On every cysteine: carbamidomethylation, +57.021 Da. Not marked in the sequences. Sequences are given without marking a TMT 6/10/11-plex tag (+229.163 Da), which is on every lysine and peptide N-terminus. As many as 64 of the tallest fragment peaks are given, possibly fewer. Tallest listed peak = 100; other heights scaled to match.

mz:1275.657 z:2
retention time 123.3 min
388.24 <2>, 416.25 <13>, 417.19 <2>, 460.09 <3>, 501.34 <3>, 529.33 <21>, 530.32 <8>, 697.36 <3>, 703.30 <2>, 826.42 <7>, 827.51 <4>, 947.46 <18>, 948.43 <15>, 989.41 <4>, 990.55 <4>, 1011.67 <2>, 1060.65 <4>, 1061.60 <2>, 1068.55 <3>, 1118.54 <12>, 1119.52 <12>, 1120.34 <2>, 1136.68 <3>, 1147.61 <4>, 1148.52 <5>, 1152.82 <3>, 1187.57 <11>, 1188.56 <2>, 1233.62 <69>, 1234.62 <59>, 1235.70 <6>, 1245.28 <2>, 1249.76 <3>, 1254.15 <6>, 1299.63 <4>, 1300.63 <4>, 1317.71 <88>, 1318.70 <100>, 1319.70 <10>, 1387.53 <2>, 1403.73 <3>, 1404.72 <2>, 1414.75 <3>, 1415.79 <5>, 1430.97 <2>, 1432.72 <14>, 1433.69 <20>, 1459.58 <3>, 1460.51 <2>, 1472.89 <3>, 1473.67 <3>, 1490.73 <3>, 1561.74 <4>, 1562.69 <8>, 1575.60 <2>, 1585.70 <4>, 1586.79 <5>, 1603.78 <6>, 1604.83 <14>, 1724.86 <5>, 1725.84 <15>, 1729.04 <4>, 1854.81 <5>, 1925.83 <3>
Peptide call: WLPAEYEDGLSLPFGWTPSR
Posterior probability: 0.99
PTMs: only the fixed ones; Chemical formula: C118[13C]4H173N26[15N]O33; Intensity explained: 58%; Cleavages seen: 11 of 19; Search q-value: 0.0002; Source protein: Eosinophil peroxidase (EPX, P11678); Species: Homo sapiens; Precursor neutral mass: 2549.299 Da; Order taken from the database: P3-A4, G9-L10, P13-F14, G15-R20
What each peak is: [(388.24, "a1"), (416.25, "b1"), (417.19, "b1 isotope"), (501.34, "a2"), (529.33, "b2"), (530.32, "b2 isotope"), (697.36, "b4"), (703.30, "y6"), (826.42, "b5"), (827.51, "b5 isotope"), (947.46, "y8"), (989.41, "b6"), (1060.65, "y9"), (1061.60, "y9 isotope"), (1118.54, "b7"), (1147.61, "y10"), (1233.62, "b8"), (1234.62, "b8 isotope"), (1299.63, "y12-H2O"), (1300.63, "y12-NH3"), (1317.71, "y12"), (1403.73, "b10"), (1404.72, "b10 isotope"), (1414.75, "y13-H2O"), (1415.79, "y13-NH3"), (1432.72, "y13"), (1473.67, "b11-NH3"), (1490.73, "b11"), (1561.74, "y14"), (1586.79, "b12-NH3"), (1603.78, "b12"), (1724.86, "y15")]

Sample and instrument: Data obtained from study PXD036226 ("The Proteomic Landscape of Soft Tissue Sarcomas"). Derived from Homo sapiens. Proteomic profiling of formalin-fixed paraffin-embedded tumour specimens from 321 soft tissue sarcoma patients across 11 histological subtypes, to find molecular subgroups and prognostic signatures. Samples were multiplexed with TMT 11-plex alongside a pooled reference channel and fractionated, so each run holds a mix of patients. The sample: material: formalin-fixed paraffin-embedded tumour tissue; clinical group: soft tissue sarcoma; mixed: 10 sarcoma patient samples plus pooled reference; fraction: high-pH fraction 05. For digestion, trypsin was used. MS/MS on Orbitrap Fusion Lumos, fragmentation by CID. Fragment m/z values are accurate only to about 0.5.